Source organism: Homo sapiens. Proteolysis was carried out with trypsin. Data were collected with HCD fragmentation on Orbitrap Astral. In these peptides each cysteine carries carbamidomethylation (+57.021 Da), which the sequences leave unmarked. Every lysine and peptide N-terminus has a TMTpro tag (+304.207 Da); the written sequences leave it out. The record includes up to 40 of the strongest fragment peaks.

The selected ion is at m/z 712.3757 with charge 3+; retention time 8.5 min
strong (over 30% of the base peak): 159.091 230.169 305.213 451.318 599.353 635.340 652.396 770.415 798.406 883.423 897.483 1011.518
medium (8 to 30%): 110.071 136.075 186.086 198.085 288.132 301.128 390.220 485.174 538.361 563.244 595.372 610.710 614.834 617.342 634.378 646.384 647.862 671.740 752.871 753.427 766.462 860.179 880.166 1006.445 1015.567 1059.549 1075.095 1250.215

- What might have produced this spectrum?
  GWSYVGGWTGQGGSK (firm, 99%)

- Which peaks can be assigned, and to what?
  136.08 → imm. Y
159.09 → imm. W
186.09 → int GQ
288.13 → int WT
301.13 → int GGW
305.21 → whole tag
451.32 → y1+
538.36 → y2+
595.37 → y3+
617.34 → b3-H2O+
634.38 → y4-H2O+
635.34 → b3+
652.40 → y4+
770.42 → a4+
798.41 → b4+
897.48 → b5+
1011.52 → b7+

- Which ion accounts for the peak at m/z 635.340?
  The m/z 635.340 peak is b3+, meaning the first 3 residues (GWS), charge 1+.

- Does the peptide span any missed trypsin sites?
  No site was missed.

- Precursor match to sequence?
  Against the calculated m/z of 712.3770, the error is -1.9 ppm.